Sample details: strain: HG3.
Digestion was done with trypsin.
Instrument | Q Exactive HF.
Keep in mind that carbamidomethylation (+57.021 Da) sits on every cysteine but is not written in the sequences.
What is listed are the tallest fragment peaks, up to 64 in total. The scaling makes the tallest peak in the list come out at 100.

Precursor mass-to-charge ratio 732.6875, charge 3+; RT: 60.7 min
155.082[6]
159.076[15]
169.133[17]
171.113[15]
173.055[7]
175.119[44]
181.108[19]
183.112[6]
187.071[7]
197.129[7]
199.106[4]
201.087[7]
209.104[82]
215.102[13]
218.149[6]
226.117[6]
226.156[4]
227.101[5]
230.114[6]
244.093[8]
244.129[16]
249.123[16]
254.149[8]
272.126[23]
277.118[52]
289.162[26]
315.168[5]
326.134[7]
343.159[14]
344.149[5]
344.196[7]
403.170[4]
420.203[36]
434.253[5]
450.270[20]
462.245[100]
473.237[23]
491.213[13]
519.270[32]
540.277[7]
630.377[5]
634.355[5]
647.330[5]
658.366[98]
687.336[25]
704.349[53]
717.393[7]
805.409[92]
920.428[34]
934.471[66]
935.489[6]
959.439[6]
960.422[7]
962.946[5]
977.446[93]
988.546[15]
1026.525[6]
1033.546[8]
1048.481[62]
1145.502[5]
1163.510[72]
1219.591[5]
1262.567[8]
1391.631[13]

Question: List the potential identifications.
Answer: HAPGVPVFEVDAGDTGQVMNR
Estimated probability: 99%

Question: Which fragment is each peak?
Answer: {"y1": 175.119, "y2": 289.162, "y3": 420.203, "y4": 519.270, "y5": 647.330, "y6": 704.349, "y8": 920.428, "y9": 977.446, "y10": 1048.481, "y11": 1163.510, "y12": 1262.567, "b2": 209.104, "b5": 462.245, "b7": 658.366, "b9": 934.471, "b10": 1033.546, "y9-18": 959.439, "y9-17": 960.422, "y11-18": 1145.502, "a2": 181.108, "a5": 434.253, "int PG": 155.082, "int TG": 159.076, "int VP-28": 169.133, "int GD": 173.055, "int DA": 187.071, "int VP": 197.129, "int VD": 215.102, "int APG": 226.117, "int DAG": 244.093, "int FE-28": 249.123, "int PGV": 254.149, "int FE": 277.118, "int VDAG": 343.159, "int PVF": 344.196, "int PGVPV": 450.270, "int PVFE": 473.237, "int FEVD": 491.213, "int PVFEVD": 687.336}

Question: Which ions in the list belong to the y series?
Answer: y1, y2, y3, y4, y5, y6, y8, y9, y10, y11 and y12.

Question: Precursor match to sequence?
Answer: The error is -1.0 ppm relative to the theoretical m/z of 732.6883.

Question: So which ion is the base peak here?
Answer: For m/z 462.245, the assignment is b5: the first 5 residues (HAPGV), charge 1+.

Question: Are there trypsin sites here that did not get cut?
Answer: Missed cleavages: none.